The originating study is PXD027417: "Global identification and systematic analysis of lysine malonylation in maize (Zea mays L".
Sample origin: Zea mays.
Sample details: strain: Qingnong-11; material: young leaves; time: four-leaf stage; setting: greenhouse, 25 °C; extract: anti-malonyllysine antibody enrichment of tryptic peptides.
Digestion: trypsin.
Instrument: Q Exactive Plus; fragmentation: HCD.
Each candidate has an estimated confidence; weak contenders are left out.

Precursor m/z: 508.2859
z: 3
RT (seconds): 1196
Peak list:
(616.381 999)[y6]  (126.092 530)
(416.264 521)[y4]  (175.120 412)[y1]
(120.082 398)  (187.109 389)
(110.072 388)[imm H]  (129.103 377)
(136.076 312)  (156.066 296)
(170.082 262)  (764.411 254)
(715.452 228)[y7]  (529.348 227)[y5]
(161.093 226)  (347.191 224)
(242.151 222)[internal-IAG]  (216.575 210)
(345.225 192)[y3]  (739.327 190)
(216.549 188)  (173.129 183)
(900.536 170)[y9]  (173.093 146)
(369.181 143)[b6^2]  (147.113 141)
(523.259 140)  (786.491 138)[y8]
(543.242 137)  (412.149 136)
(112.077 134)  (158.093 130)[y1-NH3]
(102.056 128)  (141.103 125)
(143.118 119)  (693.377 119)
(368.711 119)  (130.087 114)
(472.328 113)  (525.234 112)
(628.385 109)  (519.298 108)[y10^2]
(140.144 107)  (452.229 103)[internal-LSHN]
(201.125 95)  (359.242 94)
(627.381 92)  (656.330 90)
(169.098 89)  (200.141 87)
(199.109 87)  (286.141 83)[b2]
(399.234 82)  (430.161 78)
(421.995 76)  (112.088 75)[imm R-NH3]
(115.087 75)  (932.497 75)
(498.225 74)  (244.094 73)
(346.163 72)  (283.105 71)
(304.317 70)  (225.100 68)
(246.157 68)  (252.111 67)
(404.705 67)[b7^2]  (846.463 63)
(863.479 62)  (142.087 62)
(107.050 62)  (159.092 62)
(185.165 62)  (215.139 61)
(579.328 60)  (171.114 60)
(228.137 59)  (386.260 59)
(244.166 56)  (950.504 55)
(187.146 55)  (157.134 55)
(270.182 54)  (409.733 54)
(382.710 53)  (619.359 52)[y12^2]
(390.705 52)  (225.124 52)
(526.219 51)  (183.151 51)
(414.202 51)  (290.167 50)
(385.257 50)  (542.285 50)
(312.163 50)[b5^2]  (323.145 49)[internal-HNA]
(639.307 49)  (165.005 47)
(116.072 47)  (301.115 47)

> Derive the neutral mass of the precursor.
Using (m/z − 1.00728) × 3, the mass is 1521.836 Da.

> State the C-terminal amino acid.
That is arginine (R).

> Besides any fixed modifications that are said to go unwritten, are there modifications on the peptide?
Yes, the peptide bears malonylation on K2.

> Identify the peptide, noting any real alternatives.
1. AK[Malonyl]LSHNAVSIAGLR - 0.99

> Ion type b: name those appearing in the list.
b2, b5, b6 and b7.

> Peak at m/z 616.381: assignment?
m/z 616.381 is labelled y6, which refers to the last 6 residues (SIAGLR), charge 1+.